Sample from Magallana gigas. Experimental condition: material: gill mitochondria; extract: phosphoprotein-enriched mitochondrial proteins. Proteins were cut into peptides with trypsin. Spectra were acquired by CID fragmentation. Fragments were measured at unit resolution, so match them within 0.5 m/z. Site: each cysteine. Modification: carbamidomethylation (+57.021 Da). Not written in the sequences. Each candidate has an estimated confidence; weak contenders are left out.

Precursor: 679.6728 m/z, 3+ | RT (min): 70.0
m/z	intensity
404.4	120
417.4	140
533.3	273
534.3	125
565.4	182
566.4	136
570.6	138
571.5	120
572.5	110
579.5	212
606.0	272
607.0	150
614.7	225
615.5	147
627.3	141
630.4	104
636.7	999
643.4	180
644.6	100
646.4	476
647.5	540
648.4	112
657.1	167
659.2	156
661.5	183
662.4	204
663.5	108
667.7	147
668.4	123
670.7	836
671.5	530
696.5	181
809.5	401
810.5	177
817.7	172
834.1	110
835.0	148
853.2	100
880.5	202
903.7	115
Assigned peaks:
y6 646.4
y7 809.5
y5 533.3
b12-H2O²⁺ 606.0
y10²⁺ or b11²⁺ 579.5
y8 or b9 880.5
b13²⁺ 696.5
y7 isotope 810.5
b15²⁺ 817.7
y5 isotope 534.3
y4 404.4
b17²⁺ 903.7
b16²⁺ 853.2
Candidate sequences:
* TGPNKPLDGNYAYIEATGR	confident, 99%
Chemical formula: C89H137N25O30
Theoretical neutral mass: 2035.9963 Da
Mass error: +0.1 ppm
Share of listed intensity explained: 31%
Bond coverage: 6 of 18
Measured neutral mass: 2035.997 Da